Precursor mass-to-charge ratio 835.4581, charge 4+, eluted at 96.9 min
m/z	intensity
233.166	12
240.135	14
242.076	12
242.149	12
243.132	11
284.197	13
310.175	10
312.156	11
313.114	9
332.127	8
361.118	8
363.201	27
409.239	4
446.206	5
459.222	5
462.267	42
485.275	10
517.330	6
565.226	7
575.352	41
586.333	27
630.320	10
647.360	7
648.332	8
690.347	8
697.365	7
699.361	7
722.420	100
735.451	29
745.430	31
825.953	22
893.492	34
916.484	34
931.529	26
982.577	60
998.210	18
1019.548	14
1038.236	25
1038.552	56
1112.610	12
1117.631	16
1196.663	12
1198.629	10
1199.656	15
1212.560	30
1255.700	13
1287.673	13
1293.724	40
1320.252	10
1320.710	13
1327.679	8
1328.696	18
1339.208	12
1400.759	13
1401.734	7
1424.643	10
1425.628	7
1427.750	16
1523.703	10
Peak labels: 284.197 -> b3, 517.330 -> y4, 1038.236 -> y28+++, 1112.610 -> b11, 1198.629 -> b22++, 1255.700 -> y22++, 1287.673 -> y11, 1320.252 -> y23++, 1400.759 -> y12
Match: LLGMGDIEGLIDKVNELKLDDNEALIEKLK
Confidence: 0.90
Modifications: none
Formula: C147H252N36O49S
Matched intensity: 11%
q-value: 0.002
From protein: Signal recognition particle subunit SRP54 (Srp54, P14576)
Precursor neutral mass: 3337.803 Da
Residues whose order the peaks leave open: M4-I7, G9-I11, D12-K18, D20-N22, E23-I26, E27-K30
Apparently also in the isolation window: EKNIYSFNTDPDVFLFLVSTR (3+), giving 363.201 -> y3, 462.267 -> y4, 485.275 -> b4, 575.352 -> y5, 648.332 -> b5, 722.420 -> y6, 982.577 -> y8, 1196.663 -> y10, 1212.560 -> b10, 1293.724 -> y11, 1424.643 -> b12, 1523.703 -> b13

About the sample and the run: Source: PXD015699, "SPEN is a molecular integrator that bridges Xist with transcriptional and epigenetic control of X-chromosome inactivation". The sample under study is from Mus musculus. The digestion used trypsin. Fragmentation was carried out by HCD, with Q Exactive HF-X as the instrument.